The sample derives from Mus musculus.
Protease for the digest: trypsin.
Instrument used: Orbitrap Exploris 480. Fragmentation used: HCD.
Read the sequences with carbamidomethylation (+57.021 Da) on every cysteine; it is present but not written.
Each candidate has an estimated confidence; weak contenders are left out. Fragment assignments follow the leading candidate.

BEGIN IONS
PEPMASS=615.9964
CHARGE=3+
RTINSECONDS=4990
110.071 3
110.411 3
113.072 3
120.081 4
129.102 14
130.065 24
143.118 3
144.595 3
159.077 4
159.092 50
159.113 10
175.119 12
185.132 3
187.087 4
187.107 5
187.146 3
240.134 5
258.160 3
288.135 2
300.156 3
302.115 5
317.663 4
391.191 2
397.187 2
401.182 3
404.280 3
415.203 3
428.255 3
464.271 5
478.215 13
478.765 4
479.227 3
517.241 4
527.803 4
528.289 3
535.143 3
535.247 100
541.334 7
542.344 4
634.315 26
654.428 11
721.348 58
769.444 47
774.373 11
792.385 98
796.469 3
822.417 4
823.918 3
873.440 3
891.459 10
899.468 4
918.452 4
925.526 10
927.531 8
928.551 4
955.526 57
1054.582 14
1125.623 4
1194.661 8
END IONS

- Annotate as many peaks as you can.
  159.077 -> int AS; 159.092 -> imm. W; 159.113 -> int SV-CO; 175.119 -> y1; 187.107 -> int SV; 300.156 -> int IDA; 302.115 -> int DW; 317.663 -> y6^2; 391.191 -> y3; 401.182 -> int DWV; 428.255 -> b4; 517.241 -> y5-H2O; 527.803 -> b9^2; 535.247 -> y5; 541.334 -> b5; 634.315 -> y6; 654.428 -> b6; 721.348 -> y7; 769.444 -> b7; 774.373 -> y8-H2O; 792.385 -> y8; 873.440 -> y9-H2O; 891.459 -> y9; 927.531 -> a8; 955.526 -> b8; 1054.582 -> b9; 1125.623 -> b10; 1194.661 -> b11-H2O

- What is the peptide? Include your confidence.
  KIDALLDWVASVGSSER (99%)

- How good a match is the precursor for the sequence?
  That is an error of +2.2 ppm, since the calculated m/z is 615.9950.